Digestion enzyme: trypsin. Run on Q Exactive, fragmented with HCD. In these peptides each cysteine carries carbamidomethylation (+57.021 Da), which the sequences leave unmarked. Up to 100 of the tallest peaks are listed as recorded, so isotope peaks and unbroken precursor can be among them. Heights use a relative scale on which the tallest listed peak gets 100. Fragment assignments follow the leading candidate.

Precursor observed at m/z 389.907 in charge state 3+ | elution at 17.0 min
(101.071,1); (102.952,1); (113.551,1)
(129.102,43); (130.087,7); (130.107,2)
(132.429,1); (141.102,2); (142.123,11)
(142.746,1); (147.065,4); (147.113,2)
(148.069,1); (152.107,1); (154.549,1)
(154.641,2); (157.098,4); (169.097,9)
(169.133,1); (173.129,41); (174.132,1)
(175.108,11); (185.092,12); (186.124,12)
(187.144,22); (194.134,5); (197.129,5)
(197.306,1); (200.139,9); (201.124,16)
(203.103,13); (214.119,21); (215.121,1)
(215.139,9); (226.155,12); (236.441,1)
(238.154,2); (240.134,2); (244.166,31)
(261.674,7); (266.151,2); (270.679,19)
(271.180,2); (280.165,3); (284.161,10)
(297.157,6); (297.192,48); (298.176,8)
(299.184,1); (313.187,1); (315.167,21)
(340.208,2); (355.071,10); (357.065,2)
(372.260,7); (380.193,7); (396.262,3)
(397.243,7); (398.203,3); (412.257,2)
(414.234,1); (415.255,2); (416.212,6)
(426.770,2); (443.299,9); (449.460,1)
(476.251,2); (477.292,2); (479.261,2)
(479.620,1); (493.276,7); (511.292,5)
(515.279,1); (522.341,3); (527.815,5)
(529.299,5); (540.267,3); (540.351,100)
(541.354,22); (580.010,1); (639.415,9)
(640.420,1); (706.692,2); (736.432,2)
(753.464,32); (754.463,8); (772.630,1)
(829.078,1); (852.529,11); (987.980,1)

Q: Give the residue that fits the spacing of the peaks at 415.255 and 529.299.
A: With a residue mass of 114.043, asparagine (N) matches the gap of 114.044.

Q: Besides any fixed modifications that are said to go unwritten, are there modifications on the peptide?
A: No, none to report.

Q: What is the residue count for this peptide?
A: Length: 11 residues.

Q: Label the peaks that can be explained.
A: 129.102 -> y1-H2O; 130.087 -> y1-NH3; 130.107 -> y1-H2O isotope; 141.102 -> int. PA-CO; 147.113 -> y1; 169.097 -> int. PA; 173.129 -> int. TV-CO; 174.132 -> int. TV-CO isotope; 175.108 -> int. TT-CO; 185.092 -> int. TT-H2O; 186.124 -> int. VN-CO; 187.144 -> a2; 197.129 -> b2-H2O; 200.139 -> int. AK; 201.124 -> int. TV; 203.103 -> int. TT; 214.119 -> int. VN; 215.121 -> int. VN isotope; 215.139 -> b2; 226.155 -> y2-H2O; 244.166 -> y2; 270.679 -> y5 2+; 271.180 -> y5 2+ isotope; 297.157 -> int. TVN-H2O; 297.192 -> int. PAK; 298.176 -> b3-H2O; 313.187 -> int. VNV; 315.167 -> int. TVN; 372.260 -> y3; 396.262 -> int. VPAK; 397.243 -> b4-H2O; 414.234 -> int. TVNV; 415.255 -> b4; 416.212 -> int. TTVN; 426.770 -> y8 2+; 443.299 -> y4; 477.292 -> y9 2+; 511.292 -> b5-H2O; 527.815 -> y10 2+; 529.299 -> b5; 540.351 -> y5; 541.354 -> y5 isotope; 639.415 -> y6; 640.420 -> y6 isotope; 736.432 -> y7-NH3; 753.464 -> y7; 754.463 -> y7 isotope; 852.529 -> y8

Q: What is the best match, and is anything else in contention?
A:
- ITTVNVPAKPK (99%)

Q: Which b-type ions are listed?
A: b2, b4 and b5.

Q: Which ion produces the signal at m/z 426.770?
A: The annotation at m/z 426.770 is y8 2+, which stands for the last 8 residues (VNVPAKPK), charge 2+.

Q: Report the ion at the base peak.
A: Ion: y5. m/z: 540.351. Corresponds to the last 5 residues (PAKPK), charge 1+.